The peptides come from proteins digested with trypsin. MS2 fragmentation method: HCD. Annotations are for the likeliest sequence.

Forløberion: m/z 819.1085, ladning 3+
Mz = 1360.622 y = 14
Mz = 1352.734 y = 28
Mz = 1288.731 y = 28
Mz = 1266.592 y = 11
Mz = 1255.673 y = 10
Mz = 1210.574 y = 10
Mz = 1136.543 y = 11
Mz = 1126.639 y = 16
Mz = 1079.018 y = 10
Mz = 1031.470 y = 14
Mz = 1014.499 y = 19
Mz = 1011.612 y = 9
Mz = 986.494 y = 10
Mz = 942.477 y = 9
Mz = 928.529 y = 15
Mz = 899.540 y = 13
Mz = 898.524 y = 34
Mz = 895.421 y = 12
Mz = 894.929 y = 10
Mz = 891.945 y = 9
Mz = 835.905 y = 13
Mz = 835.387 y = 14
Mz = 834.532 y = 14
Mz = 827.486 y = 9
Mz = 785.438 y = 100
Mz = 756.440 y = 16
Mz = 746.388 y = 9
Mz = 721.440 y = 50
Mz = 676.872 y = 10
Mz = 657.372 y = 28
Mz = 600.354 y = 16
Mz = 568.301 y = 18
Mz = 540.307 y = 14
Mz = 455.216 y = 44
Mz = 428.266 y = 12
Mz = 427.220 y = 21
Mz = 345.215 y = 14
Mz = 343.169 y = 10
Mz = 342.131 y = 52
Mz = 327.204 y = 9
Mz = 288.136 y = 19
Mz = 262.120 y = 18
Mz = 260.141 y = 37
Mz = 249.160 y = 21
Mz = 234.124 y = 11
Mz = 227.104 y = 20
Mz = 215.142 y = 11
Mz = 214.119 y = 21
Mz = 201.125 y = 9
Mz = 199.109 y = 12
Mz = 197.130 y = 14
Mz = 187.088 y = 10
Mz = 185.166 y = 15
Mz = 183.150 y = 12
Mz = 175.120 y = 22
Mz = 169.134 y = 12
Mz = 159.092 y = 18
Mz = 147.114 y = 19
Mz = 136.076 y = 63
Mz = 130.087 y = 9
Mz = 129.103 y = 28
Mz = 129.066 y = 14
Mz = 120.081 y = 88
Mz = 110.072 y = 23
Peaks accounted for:
175.12	y1 +R
600.35	y6
657.37	y7 +G
756.44	y8 +V
827.49	y9 +A
928.53	y10 +T
214.12	b3 +AAA
327.20	b4 +L
428.27	y4-H2O
120.08	imm(F)
Matches:
1) AAALPFTPGM[Oxidation]EAVGVVTAVGPGLTGR (confidence 90%)
Chemical formula: C109H179N29O33S; Calculated monoisotopic mass: 2454.2941 Da; Precursor error: +3.9 ppm; Share of listed intensity explained: 18%; Bond coverage: 8 of 25; Measured neutral mass: 2454.304 Da